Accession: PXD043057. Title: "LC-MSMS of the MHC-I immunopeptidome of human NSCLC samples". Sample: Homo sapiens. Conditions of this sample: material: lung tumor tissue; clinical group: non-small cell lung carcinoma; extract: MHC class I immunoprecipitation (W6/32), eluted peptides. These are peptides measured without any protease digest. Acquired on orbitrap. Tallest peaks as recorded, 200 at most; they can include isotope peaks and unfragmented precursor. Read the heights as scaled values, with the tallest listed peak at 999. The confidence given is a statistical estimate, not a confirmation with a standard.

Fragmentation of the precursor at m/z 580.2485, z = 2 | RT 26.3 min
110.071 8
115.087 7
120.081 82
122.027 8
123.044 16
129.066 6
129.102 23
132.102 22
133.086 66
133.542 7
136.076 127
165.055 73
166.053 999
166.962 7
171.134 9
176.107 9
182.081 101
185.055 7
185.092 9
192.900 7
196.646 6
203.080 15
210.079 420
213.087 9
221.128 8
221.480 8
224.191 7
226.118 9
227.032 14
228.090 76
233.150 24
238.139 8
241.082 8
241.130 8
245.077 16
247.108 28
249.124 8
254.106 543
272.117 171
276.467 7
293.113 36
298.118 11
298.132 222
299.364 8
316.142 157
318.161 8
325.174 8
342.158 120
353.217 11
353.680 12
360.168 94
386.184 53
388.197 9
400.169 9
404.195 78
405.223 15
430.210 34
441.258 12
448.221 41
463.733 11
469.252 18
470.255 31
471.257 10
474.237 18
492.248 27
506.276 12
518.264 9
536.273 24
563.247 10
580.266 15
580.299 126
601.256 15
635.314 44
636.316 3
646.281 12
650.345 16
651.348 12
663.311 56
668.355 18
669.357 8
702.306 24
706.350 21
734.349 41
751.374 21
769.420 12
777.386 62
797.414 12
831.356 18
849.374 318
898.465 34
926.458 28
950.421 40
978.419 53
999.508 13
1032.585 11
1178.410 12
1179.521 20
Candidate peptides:
1. FTREEADEY (firm)
Mods: none
Calculated monoisotopic mass: 1158.4829 Da
Intensity explained: 19%
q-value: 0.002
From protein: ATP-citrate synthase (ACLY, P53396)
Protein positions: 1043-1051
Taxon: Homo sapiens
Observed mass: 1158.482 Da
Order taken from the database: F1-T2
Labelled peaks: 120.081 is Imm-F; 136.076 is Imm-Y; 182.081 is y1; 221.128 is a2; 249.124 is b2; 293.113 is y2-H2O; 388.197 is b3-NH3; 405.223 is b3; 635.314 is a5; 636.316 is a5 isotope; 646.281 is b5-NH3; 663.311 is b5; 706.350 is a6; 734.349 is b6; 831.356 is b7-H2O; 849.374 is b7; 950.421 is a8; 978.419 is b8